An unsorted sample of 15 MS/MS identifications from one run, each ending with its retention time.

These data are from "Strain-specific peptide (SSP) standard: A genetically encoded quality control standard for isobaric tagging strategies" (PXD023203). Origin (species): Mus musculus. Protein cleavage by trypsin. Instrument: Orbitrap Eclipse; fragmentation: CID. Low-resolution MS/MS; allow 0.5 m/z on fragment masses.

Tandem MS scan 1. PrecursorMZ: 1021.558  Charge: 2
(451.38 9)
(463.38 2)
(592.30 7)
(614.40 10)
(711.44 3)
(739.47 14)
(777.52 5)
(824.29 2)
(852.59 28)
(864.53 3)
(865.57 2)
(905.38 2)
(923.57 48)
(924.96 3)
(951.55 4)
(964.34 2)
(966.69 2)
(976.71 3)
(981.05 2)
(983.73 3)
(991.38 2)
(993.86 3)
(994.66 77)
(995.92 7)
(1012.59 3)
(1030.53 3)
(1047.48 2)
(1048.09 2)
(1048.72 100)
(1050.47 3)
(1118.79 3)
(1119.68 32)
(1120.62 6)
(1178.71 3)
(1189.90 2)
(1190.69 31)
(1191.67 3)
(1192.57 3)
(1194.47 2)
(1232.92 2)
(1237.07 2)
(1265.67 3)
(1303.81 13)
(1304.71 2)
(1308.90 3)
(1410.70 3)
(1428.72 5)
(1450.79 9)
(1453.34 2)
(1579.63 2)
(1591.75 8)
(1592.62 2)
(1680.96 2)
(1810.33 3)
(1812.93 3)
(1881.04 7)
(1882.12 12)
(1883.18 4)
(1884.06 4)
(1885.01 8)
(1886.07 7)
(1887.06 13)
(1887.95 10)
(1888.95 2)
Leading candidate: (tmtpro)-GTEFLAAPSSYYK(tmtpro)
Confidence in the match: 0.99
Alternative assignments: none
Peak assignments: {"y1": 451.38, "b2": 463.38, "b3": 592.30, "y2": 614.40, "a4": 711.44, "b4": 739.47, "y3": 777.52, "b5": 852.59, "y4": 864.53, "y4 13C": 865.57, "b6": 923.57, "y5": 951.55, "a7": 966.69, "b7-H2O": 976.71, "b7": 994.66, "precursor-H2O++": 1012.59, "y6-H2O": 1030.53, "y6": 1048.72, "y7": 1119.68, "y7 13C": 1120.62, "b9": 1178.71, "y8": 1190.69, "y8 13C": 1191.67, "b10": 1265.67, "y9": 1303.81, "y9 13C": 1304.71, "b11-H2O": 1410.70, "b11": 1428.72, "y10": 1450.79, "b12": 1591.75, "b12 13C": 1592.62, "y12": 1680.96}
Eluted at 84.2 min

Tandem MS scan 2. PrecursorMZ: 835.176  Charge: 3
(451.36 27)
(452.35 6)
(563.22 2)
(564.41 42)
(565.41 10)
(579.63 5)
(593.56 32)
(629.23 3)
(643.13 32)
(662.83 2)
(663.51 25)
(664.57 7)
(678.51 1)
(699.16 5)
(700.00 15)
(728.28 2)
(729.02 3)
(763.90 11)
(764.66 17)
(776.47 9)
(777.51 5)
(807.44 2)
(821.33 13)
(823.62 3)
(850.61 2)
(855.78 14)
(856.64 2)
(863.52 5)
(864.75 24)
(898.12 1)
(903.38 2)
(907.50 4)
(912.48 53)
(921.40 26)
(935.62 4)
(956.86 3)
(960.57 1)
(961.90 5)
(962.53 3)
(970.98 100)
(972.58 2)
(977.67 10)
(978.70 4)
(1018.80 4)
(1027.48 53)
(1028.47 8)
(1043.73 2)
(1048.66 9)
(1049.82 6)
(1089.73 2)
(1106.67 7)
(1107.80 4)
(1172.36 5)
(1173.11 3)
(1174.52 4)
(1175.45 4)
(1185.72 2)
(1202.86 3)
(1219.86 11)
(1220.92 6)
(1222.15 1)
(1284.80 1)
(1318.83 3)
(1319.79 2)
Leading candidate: (tmtpro)-LFLEQIHVLENSLVLK(tmtpro)
Confidence in the match: 0.99
Alternative assignments: none
Peak assignments: {"y1": 451.36, "y1 13C": 452.35, "y2": 564.41, "b7++": 593.56, "b8++": 643.13, "y3": 663.51, "y3 13C": 664.57, "b3": 678.51, "b10++": 763.90, "b4": 807.44, "b11++": 821.33, "b12-H2O++": 855.78, "y5": 863.52, "b12++": 864.75, "b13-H2O++ or b13-NH3++": 912.48, "b13++": 921.40, "b5": 935.62, "b14++": 970.98, "y6": 977.67, "y6 13C": 978.70, "b15++": 1027.48, "b6": 1048.66, "b6 13C": 1049.82, "y7": 1106.67, "y7 13C": 1107.80, "b7": 1185.72, "y8": 1219.86, "y8 13C": 1220.92, "b8": 1284.80, "y9": 1318.83, "y9 13C": 1319.79}
Eluted at 86.0 min

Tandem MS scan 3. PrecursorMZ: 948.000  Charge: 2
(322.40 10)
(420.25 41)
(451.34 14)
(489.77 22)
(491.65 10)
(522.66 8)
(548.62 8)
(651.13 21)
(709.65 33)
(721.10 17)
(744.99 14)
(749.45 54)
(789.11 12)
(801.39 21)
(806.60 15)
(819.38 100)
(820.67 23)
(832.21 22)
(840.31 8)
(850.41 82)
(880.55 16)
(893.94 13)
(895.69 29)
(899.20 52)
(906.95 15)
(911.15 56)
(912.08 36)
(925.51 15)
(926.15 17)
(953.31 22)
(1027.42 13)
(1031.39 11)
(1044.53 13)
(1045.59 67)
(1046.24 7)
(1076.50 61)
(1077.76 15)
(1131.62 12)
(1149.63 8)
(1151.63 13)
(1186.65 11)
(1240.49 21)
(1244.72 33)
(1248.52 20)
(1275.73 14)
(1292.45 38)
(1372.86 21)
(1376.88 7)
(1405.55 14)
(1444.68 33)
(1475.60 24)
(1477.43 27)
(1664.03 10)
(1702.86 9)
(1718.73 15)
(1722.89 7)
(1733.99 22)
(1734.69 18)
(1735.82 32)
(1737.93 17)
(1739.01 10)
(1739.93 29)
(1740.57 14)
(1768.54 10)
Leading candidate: (tmtpro)-DAEETPEPAEAK(tmtpro)
Confidence in the match: 0.99
Alternative assignments: none
Peak assignments: {"b1": 420.25, "y1": 451.34, "b4": 749.45, "y5-H2O": 801.39, "y5": 819.38, "b5": 850.41, "y7": 1045.59, "b7": 1076.50, "b9": 1244.72, "y9": 1275.73, "b11": 1444.68}
Eluted at 30.3 min

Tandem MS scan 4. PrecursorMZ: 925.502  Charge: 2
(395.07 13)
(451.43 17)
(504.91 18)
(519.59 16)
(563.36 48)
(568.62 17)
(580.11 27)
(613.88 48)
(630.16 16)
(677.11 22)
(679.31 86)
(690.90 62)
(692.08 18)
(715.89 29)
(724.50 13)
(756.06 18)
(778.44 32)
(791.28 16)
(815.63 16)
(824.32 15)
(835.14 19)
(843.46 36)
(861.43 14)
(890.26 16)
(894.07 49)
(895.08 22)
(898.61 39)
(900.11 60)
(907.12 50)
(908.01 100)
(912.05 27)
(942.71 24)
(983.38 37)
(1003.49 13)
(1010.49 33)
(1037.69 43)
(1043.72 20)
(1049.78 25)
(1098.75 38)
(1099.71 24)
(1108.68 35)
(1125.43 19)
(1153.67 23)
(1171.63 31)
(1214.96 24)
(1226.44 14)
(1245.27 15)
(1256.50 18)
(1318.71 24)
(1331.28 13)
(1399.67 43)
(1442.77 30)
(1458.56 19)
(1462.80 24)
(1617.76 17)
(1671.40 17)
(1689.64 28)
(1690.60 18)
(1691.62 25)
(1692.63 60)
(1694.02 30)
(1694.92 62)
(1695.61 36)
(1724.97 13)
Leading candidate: (tmtpro)-SGMVQTEAQYK(tmtpro)
Confidence in the match: 0.99
Alternative assignments: none
Peak assignments: {"y1": 451.43, "b3": 580.11, "b4": 679.31, "y3-H2O": 724.50, "y5": 942.71, "b7": 1037.69, "y6": 1043.72, "b8": 1108.68, "y7-H2O": 1153.67, "y7": 1171.63, "b10": 1399.67, "y10": 1458.56}
Eluted at 44.6 min

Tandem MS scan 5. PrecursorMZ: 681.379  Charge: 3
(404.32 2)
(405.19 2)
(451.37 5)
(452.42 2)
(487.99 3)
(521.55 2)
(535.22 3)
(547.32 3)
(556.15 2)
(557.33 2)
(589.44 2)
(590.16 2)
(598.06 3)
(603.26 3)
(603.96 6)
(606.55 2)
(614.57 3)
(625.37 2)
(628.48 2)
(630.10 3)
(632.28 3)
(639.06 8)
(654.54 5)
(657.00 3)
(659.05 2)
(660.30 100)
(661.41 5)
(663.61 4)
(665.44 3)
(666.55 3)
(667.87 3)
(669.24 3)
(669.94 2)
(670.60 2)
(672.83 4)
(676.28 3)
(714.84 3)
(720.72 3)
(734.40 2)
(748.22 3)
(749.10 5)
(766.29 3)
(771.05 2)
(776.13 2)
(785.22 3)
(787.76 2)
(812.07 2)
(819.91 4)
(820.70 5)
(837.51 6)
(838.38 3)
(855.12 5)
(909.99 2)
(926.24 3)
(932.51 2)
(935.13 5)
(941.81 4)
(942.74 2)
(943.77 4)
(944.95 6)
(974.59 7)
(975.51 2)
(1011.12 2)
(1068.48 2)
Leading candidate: (tmtpro)-VPLVAM(ox)HHAYVVTER
Confidence in the match: 0.99
Alternative assignments: none
Peak assignments: {"b1": 404.32, "b3": 614.57, "b9++": 639.06, "y7": 837.51, "y7 13C": 838.38, "y8": 974.59, "y8 13C": 975.51}
Eluted at 54.2 min

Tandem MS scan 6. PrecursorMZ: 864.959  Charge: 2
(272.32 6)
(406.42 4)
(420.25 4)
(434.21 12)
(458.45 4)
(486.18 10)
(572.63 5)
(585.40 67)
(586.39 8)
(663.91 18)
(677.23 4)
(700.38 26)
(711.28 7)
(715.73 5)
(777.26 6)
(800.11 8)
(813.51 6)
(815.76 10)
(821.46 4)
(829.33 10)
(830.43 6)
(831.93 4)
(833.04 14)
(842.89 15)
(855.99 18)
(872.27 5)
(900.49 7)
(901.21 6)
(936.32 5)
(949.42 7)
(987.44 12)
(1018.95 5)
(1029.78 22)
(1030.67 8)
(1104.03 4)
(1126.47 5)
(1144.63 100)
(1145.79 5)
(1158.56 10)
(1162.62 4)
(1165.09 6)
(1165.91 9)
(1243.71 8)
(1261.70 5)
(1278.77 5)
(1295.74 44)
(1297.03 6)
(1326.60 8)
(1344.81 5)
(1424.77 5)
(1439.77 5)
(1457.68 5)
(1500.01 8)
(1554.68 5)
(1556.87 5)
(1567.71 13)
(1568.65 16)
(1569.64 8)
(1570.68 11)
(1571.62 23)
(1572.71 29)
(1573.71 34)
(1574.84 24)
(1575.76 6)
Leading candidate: (tmtpro)-EHEESLDVTIPR
Confidence in the match: 0.99
Alternative assignments: none
Peak assignments: {"y2": 272.32, "a1": 406.42, "b1": 434.21, "y4": 486.18, "y5": 585.40, "y5 13C": 586.39, "b3 or y6": 700.38, "y7": 813.51, "b4": 829.33, "b4 13C": 830.43, "precursor-H2O++": 855.99, "y8": 900.49, "y9 or b6": 1029.78, "b7-H2O": 1126.47, "b7": 1144.63, "b7 13C": 1145.79, "y10": 1158.56, "b8": 1243.71, "y11-NH3": 1278.77, "y11": 1295.74, "b9-H2O": 1326.60, "b9": 1344.81, "b10-H2O": 1439.77, "b10": 1457.68, "b11": 1554.68}
Eluted at 52.5 min

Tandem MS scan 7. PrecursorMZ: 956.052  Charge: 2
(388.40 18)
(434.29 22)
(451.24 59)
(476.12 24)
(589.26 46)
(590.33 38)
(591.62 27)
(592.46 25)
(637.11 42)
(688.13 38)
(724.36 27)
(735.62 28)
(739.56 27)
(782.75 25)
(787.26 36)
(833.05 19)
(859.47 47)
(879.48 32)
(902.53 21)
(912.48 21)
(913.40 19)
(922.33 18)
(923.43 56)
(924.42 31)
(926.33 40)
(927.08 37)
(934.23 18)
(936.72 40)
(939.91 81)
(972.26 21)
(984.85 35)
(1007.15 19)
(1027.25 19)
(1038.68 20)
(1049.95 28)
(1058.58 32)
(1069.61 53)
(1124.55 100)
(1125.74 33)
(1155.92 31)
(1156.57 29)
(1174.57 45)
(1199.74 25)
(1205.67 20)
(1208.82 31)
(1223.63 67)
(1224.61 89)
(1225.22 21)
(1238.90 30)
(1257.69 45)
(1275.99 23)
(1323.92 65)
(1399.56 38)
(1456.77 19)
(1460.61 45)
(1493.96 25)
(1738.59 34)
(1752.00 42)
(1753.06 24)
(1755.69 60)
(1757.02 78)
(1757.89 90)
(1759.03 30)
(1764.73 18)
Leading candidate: (tmtpro)-NGLVVSNGQTWK(tmtpro)
Confidence in the match: 0.99
Alternative assignments: none
Peak assignments: {"y1-NH3": 434.29, "y1": 451.24, "b2": 476.12, "b3": 589.26, "y2": 637.11, "b4": 688.13, "b5": 787.26, "y5": 923.43, "y5 13C": 924.42, "y7": 1124.55, "y7 13C": 1125.74, "b9-NH3": 1156.57, "y8-H2O": 1205.67, "y8": 1223.63, "b11": 1460.61}
Eluted at 74.7 min

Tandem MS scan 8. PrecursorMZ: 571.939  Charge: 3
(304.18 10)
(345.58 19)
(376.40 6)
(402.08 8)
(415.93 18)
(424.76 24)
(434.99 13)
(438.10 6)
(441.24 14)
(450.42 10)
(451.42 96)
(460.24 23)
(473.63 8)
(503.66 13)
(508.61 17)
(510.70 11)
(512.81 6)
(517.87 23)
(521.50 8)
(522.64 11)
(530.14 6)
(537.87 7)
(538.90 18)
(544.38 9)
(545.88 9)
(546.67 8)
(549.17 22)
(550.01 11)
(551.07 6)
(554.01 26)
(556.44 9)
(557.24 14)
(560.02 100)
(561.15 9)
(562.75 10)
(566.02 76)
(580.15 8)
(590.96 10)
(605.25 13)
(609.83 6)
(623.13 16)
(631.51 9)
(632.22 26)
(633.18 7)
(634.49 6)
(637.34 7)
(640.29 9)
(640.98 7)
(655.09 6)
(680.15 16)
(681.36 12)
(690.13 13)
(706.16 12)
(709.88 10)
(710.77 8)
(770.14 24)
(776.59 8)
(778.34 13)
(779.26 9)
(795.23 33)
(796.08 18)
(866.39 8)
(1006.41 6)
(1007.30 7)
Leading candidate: (tmtpro)-AWQGTADGGMMER
Confidence in the match: 0.99
Alternative assignments: none
Peak assignments: {"y2": 304.18, "y3": 434.99, "b6-H2O++": 451.42, "b6++": 460.24, "y10++": 512.81, "b7++": 517.87, "y5": 623.13, "b10++": 640.29, "y6": 680.15, "b3": 690.13, "b12++": 770.14, "y7": 795.23, "y7 13C": 796.08, "y8": 866.39, "y10-NH3": 1007.30}
Eluted at 48.1 min

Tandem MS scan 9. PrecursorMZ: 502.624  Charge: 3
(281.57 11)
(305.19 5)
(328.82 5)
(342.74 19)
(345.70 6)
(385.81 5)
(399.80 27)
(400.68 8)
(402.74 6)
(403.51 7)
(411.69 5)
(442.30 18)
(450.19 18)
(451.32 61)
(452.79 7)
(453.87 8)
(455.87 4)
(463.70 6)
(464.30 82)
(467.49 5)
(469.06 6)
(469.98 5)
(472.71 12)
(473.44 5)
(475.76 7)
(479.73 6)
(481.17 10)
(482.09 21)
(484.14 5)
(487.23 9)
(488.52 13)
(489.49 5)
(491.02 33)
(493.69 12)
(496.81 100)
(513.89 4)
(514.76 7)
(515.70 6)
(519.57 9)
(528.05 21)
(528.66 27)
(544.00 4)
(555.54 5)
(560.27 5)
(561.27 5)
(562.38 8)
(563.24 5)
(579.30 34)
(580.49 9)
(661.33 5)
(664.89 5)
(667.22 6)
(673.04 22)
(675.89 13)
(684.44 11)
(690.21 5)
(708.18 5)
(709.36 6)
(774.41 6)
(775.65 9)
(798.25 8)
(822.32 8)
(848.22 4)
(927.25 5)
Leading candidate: (tmtpro)-HLENEQK(tmtpro)
Confidence in the match: 0.99
Alternative assignments: none
Peak assignments: {"b3++": 342.74, "b4++": 399.80, "b1": 442.30, "y1": 451.32, "b5++": 464.30, "precursor-H2O+++": 496.81, "b6++": 528.66, "y2-NH3": 562.38, "y2": 579.30, "y2 13C": 580.49, "b3": 684.44, "y4": 822.32}
Eluted at 11.9 min

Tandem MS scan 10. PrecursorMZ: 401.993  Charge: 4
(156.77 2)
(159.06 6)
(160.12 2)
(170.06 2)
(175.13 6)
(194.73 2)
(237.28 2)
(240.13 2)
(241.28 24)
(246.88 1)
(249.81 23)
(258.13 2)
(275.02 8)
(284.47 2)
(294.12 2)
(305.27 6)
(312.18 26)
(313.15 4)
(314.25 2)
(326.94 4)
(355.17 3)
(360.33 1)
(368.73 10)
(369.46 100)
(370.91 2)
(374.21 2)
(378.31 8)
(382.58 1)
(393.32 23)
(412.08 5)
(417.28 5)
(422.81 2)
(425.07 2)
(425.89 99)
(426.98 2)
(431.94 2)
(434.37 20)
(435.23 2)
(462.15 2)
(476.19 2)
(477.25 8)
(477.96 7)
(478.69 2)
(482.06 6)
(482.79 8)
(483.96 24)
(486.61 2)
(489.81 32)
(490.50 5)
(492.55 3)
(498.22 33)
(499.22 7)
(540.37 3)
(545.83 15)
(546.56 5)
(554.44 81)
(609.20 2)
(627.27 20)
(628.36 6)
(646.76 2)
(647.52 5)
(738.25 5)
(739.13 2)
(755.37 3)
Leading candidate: (tmtpro)-K(tmtpro)IQEWHR
Confidence in the match: 0.99
Alternative assignments: none
Peak assignments: {"imm. W": 159.06, "y1": 175.13, "y3++": 249.81, "y2": 312.18, "b1++": 369.46, "y5++": 378.31, "b2++": 425.89, "b3++": 489.81, "y3": 498.22, "y3 13C": 499.22, "b4-NH3++ or b4-H2O++": 545.83, "b4++": 554.44, "y4": 627.27, "y4 13C": 628.36, "b5++": 647.52, "y5": 755.37}
Eluted at 23.3 min

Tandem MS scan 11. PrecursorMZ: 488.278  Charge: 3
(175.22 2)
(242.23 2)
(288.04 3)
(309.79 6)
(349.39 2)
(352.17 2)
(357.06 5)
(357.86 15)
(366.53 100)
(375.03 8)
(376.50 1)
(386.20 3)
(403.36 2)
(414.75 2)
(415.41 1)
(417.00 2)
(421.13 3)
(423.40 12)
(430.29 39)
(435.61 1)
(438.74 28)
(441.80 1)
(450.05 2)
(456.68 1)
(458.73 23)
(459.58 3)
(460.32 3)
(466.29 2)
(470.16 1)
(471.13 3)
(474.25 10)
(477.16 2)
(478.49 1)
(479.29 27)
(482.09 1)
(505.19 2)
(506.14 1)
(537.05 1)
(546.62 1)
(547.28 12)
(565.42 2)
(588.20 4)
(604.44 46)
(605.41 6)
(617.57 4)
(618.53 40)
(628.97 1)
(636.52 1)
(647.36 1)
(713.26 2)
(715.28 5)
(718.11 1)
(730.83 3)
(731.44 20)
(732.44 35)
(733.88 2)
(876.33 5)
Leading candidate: (tmtpro)-AELLQGGDSLR
Confidence in the match: 0.99
Alternative assignments: none
Peak assignments: {"y1": 175.22, "y2": 288.04, "y7-H2O++": 357.86, "y7++ or b4++": 366.53, "y8++": 423.40, "b5++": 430.29, "b6++": 458.73, "a2": 477.16, "y5": 547.28, "y6": 604.44, "y6 13C": 605.41, "b3": 618.53, "b4": 731.44, "y7": 732.44}
Eluted at 63.4 min

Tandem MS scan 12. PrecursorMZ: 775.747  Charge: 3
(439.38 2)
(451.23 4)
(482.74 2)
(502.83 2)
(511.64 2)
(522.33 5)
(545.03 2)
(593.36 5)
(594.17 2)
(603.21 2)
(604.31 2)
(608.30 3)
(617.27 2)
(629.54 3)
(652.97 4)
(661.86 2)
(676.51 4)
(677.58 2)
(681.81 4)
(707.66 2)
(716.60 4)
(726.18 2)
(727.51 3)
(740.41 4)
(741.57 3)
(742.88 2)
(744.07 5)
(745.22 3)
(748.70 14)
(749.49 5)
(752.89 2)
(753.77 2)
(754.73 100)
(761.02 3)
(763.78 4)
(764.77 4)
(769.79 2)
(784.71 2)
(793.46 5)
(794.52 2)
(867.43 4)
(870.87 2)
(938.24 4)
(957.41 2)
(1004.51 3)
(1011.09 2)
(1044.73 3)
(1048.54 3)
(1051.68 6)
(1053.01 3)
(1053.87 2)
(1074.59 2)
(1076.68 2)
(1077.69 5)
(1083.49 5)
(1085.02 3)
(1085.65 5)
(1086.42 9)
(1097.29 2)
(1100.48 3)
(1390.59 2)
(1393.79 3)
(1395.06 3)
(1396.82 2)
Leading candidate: (tmtpro)-NAIHTYTQAGSHM(ox)AAK(tmtpro)
Confidence in the match: 0.99
Alternative assignments: none
Peak assignments: {"y1": 451.23, "y2": 522.33, "y3": 593.36, "y3 13C": 594.17, "y11++": 742.88}
Eluted at 20.0 min

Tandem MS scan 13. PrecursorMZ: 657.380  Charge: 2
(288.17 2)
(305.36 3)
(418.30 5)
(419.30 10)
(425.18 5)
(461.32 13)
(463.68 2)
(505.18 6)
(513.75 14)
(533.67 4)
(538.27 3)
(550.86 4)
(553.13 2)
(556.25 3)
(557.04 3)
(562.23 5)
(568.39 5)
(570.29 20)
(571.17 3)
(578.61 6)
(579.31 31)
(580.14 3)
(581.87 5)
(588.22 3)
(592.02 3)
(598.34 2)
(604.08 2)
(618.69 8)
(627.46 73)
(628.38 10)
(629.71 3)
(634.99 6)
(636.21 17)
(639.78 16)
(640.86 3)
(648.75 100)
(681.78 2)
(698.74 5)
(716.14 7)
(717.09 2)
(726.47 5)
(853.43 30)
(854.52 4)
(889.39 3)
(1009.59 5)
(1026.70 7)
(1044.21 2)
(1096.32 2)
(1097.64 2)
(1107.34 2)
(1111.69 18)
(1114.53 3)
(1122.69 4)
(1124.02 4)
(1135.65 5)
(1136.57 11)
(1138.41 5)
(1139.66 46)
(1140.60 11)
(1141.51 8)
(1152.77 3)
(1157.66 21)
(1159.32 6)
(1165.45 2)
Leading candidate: (tmtpro)-RHQYHIR
Confidence in the match: 0.98
Alternative assignments: none
Peak assignments: {"y2": 288.17, "y3": 425.18, "b1": 461.32, "b5++": 513.75, "b2": 598.34, "precursor-H2O++": 648.75, "b3": 726.47, "y6": 853.43, "y6 13C": 854.52, "b5-NH3": 1009.59, "b5": 1026.70, "a6": 1111.69, "b6-NH3": 1122.69, "b6": 1139.66, "b6 13C": 1140.60}
Eluted at 4.3 min

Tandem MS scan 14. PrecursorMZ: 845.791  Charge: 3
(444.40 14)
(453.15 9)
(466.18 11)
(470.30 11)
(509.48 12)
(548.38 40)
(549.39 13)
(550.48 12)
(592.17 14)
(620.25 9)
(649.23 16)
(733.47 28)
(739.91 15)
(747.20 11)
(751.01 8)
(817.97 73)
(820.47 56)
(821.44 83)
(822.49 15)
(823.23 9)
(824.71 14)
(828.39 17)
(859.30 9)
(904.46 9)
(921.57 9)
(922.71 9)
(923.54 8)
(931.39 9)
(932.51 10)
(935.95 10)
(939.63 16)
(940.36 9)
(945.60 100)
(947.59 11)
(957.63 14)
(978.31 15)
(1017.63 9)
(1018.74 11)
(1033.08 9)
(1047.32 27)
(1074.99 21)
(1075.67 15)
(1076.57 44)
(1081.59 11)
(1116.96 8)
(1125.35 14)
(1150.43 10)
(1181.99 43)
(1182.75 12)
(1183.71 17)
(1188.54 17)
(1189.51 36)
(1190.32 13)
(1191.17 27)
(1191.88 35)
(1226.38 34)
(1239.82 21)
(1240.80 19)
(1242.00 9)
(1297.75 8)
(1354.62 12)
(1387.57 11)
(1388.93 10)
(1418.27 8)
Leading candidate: (tmtpro)-AVTNMTLNFGPQHPAAHGVLR
Confidence in the match: 0.99
Alternative assignments: none
Peak assignments: {"y4": 444.40, "a3": 548.38, "y11++": 592.17, "y12++": 620.25, "y14++": 751.01, "y8": 820.47, "b5": 821.44, "b5 13C": 822.49, "b6-H2O": 904.46, "y9": 957.63, "b16++": 978.31, "b7-H2O": 1017.63, "b18++": 1074.99, "y12": 1239.82, "y12 13C": 1240.80}
Eluted at 82.6 min

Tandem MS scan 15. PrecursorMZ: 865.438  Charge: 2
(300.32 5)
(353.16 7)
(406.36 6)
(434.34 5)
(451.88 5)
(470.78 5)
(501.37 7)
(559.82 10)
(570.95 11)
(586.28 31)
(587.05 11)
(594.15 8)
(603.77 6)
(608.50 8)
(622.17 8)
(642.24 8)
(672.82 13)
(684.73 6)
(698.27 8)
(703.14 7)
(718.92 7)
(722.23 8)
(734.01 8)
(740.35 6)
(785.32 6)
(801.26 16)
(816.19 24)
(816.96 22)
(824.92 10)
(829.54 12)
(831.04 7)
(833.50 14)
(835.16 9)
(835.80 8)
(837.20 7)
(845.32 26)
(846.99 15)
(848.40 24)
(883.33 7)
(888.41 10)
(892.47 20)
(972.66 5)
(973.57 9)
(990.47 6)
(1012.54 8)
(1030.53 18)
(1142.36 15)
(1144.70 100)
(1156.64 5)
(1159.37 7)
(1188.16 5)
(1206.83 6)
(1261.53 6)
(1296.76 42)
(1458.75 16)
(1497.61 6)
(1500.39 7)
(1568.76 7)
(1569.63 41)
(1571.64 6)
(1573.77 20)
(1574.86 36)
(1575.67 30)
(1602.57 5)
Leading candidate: (tmtpro)-EHEESLDVTNPR
Confidence in the match: 0.99
Alternative assignments: none
Peak assignments: {"a1": 406.36, "b1": 434.34, "y5": 586.28, "a4": 801.26, "b4": 829.54, "a5": 888.41, "y9": 1030.53, "b7": 1144.70, "y11": 1296.76, "b10": 1458.75}
Eluted at 18.5 min